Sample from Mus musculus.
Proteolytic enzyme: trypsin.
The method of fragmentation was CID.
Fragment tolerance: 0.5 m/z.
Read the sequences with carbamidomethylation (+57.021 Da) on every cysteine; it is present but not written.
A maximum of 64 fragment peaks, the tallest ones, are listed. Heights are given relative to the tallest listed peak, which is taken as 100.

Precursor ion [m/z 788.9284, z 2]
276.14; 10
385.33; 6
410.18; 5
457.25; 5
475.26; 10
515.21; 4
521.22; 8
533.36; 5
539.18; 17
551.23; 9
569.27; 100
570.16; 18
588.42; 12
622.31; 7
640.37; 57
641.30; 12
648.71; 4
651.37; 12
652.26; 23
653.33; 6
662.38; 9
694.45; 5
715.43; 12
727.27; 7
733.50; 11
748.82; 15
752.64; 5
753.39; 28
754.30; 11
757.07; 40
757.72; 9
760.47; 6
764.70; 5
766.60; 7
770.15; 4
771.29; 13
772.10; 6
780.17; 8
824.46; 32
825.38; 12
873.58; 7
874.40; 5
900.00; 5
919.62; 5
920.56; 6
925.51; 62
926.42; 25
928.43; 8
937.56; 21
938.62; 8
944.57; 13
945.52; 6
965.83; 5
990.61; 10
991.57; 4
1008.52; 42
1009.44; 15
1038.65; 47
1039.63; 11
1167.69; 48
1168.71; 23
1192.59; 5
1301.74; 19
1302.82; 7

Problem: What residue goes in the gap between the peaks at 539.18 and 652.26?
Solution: Observed difference: 113.08. Matching residue: leucine or isoleucine (L/I). Residue mass: 113.08.

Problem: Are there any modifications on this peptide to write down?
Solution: Yes. On the peptide: oxidation on M1, a heavy SILAC label on K3 and a heavy SILAC label on K14.

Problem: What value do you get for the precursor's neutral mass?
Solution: (m/z − 1.00728) × 2 = 1575.842 Da.

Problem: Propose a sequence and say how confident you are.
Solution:
* M(ox)QK(+6)EITALAPSTMK(+6)	almost certain

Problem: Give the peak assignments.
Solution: 276.14 [b2], 385.33 [y3], 410.18 [b3], 521.22 [b4-18], 539.18 [b4], 551.23 [y5-18], 569.27 [y5], 570.16 [y5 iso1], 622.31 [y6-18], 640.37 [y6], 641.30 [y6 iso1], 651.37 [y12^2], 652.26 [b5], 653.33 [b5 iso1], 715.43 [y13^2], 753.39 [b6 or y7], 780.17 [precursor-18^2], 824.46 [y8], 825.38 [y8 iso1], 919.62 [b8-18], 920.56 [b8-17], 925.51 [y9], 926.42 [y9 iso1], 937.56 [b8], 938.62 [b8 iso1], 990.61 [b9-18], 1008.52 [b9], 1009.44 [b9 iso1], 1038.65 [y10], 1039.63 [y10 iso1], 1167.69 [y11], 1168.71 [y11 iso1], 1192.59 [b11], 1301.74 [y12], 1302.82 [y12 iso1]

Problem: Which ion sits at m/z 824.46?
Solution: At m/z 824.46 the ion is y8, which denotes the last 8 residues (ALAPSTMK), charge 1+.